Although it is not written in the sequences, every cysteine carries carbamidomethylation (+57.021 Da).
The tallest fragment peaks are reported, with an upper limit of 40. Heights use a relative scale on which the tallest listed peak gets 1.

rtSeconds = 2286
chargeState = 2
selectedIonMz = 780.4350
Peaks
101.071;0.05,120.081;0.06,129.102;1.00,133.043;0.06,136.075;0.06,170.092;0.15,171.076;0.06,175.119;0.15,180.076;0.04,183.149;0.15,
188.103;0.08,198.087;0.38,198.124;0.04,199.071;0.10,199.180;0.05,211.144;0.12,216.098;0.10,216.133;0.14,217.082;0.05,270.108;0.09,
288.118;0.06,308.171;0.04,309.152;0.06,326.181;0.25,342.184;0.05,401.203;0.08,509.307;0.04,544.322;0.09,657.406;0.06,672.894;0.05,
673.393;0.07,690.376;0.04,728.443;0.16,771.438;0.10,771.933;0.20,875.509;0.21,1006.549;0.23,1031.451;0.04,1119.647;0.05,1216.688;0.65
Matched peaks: 101.07 a1; 120.08 imm. F; 175.12 y1; 183.15 PI-CO internal; 188.10 a2; 198.09 b2-H2O; 198.12 SK-H2O internal; 199.07 b2-NH3; 211.14 PI internal; 216.10 b2; 216.13 SK internal; 326.18 b3-H2O; 342.18 PIM internal; 544.32 y5; 657.41 y6; 672.89 y12^2; 673.39 y12^2 isotope; 728.44 y7; 771.44 prec-H2O^2; 771.93 prec-NH3^2; 875.51 y8; 1006.55 y9; 1119.65 y10; 1216.69 y11
Peptide call: QSKPIMFALGNVVR (confidence 90%)
Precursor mass error: -6.4 ppm; Matched intensity: 65%; Cleavages seen: 9 of 13; Protein: Apolipoprotein B-100 (LOC106571178, A0A1S3M854); Precursor neutral mass: 1558.855 Da; Order taken from the database: Q1-S2, G10-V13

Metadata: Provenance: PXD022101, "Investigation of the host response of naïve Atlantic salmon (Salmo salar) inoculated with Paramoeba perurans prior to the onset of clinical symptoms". Sample: Salmo salar. Recorded for this sample: material: blood serum. Protease used: trypsin. These are HCD spectra acquired on Q Exactive.